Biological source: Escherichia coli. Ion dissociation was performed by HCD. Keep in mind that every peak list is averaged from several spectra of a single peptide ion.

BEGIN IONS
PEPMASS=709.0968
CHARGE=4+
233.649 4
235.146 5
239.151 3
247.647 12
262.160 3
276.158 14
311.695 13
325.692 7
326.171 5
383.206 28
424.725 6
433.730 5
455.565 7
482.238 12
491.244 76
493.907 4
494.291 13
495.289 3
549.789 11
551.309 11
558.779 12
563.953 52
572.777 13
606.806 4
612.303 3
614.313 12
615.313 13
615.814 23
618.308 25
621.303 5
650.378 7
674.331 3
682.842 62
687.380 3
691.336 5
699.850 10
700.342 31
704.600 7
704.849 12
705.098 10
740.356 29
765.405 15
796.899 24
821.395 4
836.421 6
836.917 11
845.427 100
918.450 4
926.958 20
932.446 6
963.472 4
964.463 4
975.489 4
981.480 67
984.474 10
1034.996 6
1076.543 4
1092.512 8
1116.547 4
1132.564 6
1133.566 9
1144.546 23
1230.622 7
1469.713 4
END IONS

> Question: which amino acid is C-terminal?
Arginine [R].

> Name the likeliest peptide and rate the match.
1. VRTHGVDTDYPLDHEFITGGEYRR: 0.99

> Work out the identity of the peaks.
y9^2+ at 549.789; y10^2+ at 614.313; y11^2+ at 682.842; y11^3+ at 455.565; y12^2+ at 740.356; y12^3+ at 493.907; y13^2+ at 796.899; y14^2+ at 845.427; y14^3+ at 563.953; y15^2+ at 926.958; y15^3+ at 618.308; y16^2+ at 984.474; y17^2+ at 1034.996; y18^2+ at 1092.512; b4 at 494.291; b4^2+ at 247.647; b5 at 551.309; b5^2+ at 276.158; b6 at 650.378; b6^2+ at 325.692; b7 at 765.405; b7^2+ at 383.206; b8^2+ at 433.730; b9 at 981.480; b9^2+ at 491.244; b10 at 1144.546; b10^2+ at 572.777; b11^2+ at 621.303; b13 at 1469.713; y7-NH3 at 821.395; y11-NH3^2+ at 674.331; y14-H2O^2+ at 836.421; y14-NH3^2+ at 836.917; y15-NH3^2+ at 918.450; b2-NH3 at 239.151; b8-H2O^2+ at 424.725; b9-H2O at 963.472; b9-NH3 at 964.463; b9-H2O^2+ at 482.238; b11-H2O^2+ at 612.303; a10 at 1116.547; parent-H2O^4+ at 704.600; parent-NH3^4+ at 704.849; internal PLD at 326.171; b4 13C at 495.289; parent-NH3^4+ 13C at 705.098